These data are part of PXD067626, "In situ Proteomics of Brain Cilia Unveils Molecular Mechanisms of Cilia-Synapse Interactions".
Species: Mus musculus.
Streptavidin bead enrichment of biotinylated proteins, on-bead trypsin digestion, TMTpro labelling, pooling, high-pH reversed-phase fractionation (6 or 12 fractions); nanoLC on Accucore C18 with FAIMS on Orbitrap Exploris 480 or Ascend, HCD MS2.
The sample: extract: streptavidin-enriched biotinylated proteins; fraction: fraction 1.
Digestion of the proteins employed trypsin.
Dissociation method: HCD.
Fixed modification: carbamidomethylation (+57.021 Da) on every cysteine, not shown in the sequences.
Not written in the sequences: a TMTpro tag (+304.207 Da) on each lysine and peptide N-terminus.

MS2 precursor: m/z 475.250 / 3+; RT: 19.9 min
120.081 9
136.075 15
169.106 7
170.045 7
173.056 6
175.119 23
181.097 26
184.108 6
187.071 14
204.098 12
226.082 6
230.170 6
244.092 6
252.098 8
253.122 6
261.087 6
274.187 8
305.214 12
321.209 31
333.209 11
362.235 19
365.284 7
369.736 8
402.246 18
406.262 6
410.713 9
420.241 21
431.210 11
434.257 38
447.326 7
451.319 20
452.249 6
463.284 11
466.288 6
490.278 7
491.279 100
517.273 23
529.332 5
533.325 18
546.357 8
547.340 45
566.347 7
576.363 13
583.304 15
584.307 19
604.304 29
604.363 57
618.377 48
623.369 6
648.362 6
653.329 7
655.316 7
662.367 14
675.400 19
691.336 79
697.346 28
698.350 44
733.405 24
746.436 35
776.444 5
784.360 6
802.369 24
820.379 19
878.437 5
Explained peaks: y1 (175.119), y2 (274.187), intact tag (305.214), b1 (362.235), y3 (402.246), a2 (463.284), b2 (491.279), y4 (517.273), a3 (576.363), y5 (604.304), b3 (604.363), y6 (691.336), b4 (733.405), y7-H2O (802.369), y7 (820.379)
First choice: GELESSDQVR
Estimated confidence: almost certain, 99%
PTMs: only the fixed ones; Formula: C52[13C]7H99N15[15N]2O23; Calculated mass: 1422.7275 Da; From protein: Ribosome-binding protein 1 (Rrbp1, Q99PL5); Species: Mus musculus; Neutral mass: 1422.728 Da; Order not fixed by the main ion series: none